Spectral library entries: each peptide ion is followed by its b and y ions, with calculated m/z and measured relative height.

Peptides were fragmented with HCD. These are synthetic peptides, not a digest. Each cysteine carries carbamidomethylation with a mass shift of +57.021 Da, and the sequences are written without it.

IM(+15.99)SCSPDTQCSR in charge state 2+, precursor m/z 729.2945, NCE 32
175.119; 3% "y1"
261.127; 26% "b2"
262.151; 5% "y2"
348.159; 12% "b3"
422.182; 8% "y3"
432.187; 5% "y7(2+)"
475.703; 2% "y8(2+)"
508.189; 2% "b4"
550.240; 6% "y4"
555.719; 2% "y9(2+)"
595.221; 1% "b5"
651.288; 24% "y5"
672.753; 3% "y11(2+)"
766.315; 4% "y6"
863.368; 68% "y7"
950.400; 37% "y8"
1110.430; 21% "y9"
1197.462; 100% "y10"
1344.498; 3% "y11"

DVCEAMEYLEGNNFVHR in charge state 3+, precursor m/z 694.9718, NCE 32
175.119; 100% "y1"
215.103; 58% "b2"
312.178; 44% "y2"
375.133; 27% "b3"
411.246; 23% "y3"
422.215; 14% "y7(2+)"
486.736; 15% "y8(2+)"
504.176; 9% "b4"
543.278; 22% "y9(2+)"
558.315; 18% "y4"
575.213; 9% "b5"
624.810; 25% "y10(2+)"
672.358; 13% "y5"
754.851; 27% "y12(2+)"
786.401; 18% "y6"
790.370; 38% "y13(2+)"
843.422; 89% "y7"
854.891; 14% "y14(2+)"
934.906; 25% "y15(2+)"
972.465; 89% "y8"
1085.549; 35% "y9"
1248.612; 23% "y10"
1377.655; 11% "y11"

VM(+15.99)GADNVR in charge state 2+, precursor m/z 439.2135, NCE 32
175.119; 11% "y1"
247.111; 6% "b2"
274.187; 2% "y2"
304.133; 2% "b3"
375.170; 1% "b4"
388.230; 14% "y3"
389.679; 11% "y7(2+)"
503.257; 11% "y4"
574.294; 9% "y5"
631.316; 100% "y6"
778.351; 15% "y7"

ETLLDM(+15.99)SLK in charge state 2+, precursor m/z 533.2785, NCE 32
147.113; 37% "y1"
231.098; 13% "b2"
260.197; 23% "y2"
344.182; 3% "b3"
347.229; 12% "y3"
361.691; 6% "y6(2+)"
418.233; 5% "y7(2+)"
494.264; 23% "y4"
609.291; 100% "y5"
722.375; 79% "y6"
835.459; 32% "y7"
936.507; 3% "y8"

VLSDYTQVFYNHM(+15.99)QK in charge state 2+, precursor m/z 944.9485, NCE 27
147.113; 8% "y1"
213.160; 42% "b2"
275.171; 8% "y2"
300.192; 8% "b3"
415.219; 21% "b4"
422.207; 22% "y3"
559.266; 21% "y4"
578.282; 14% "b5"
656.311; 16% "y10(2+)"
673.309; 38% "y5"
679.330; 10% "b6"
737.843; 36% "y11(2+)"
795.356; 20% "y12(2+)"
807.388; 42% "b7"
807.867; 5% "b13(2+)"
836.372; 54% "y6"
838.872; 65% "y13(2+)"
871.896; 4% "b14(2+)"
895.414; 13% "y14(2+)"
906.457; 27% "b8"
983.440; 100% "y7"
1053.525; 9% "b9"
1082.509; 46% "y8"
1210.567; 33% "y9"
1311.615; 42% "y10"
1614.726; 4% "b13"
1676.737; 17% "y13"

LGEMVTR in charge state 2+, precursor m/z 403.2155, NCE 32
171.113; 17% "b2"
175.119; 15% "y1"
253.641; 4% "y4(2+)"
276.167; 11% "y2"
300.155; 6% "b3"
375.235; 18% "y3"
431.196; 1% "b4"
506.276; 62% "y4"
635.318; 25% "y5"
692.340; 100% "y6"

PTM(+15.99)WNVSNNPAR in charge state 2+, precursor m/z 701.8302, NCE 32
175.119; 53% "y1"
199.108; 31% "b2"
343.209; 26% "y3"
346.143; 22% "b3"
571.295; 25% "y5"
658.327; 100% "y6"
757.395; 38% "y7"
871.438; 85% "y8"
1057.517; 93% "y9"

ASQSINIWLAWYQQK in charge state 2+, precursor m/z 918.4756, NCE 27
147.113; 4% "y1"
159.076; 1% "b2"
275.171; 7% "y2"
287.135; 6% "b3"
374.167; 13% "b4"
403.230; 10% "y3"
487.251; 6% "b5"
566.293; 34% "y4"
601.294; 7% "b6"
714.378; 21% "b7"
752.373; 39% "y5"
823.410; 48% "y6"
839.441; 3% "y13(2+)"
900.457; 9% "b8"
936.494; 39% "y7"
1013.541; 6% "b9"
1084.579; 6% "b10"
1122.573; 100% "y8"
1235.657; 21% "y9"
1270.658; 3% "b11"
1349.700; 66% "y10"
1433.721; 1% "b12"
1462.784; 12% "y11"
1549.816; 15% "y12"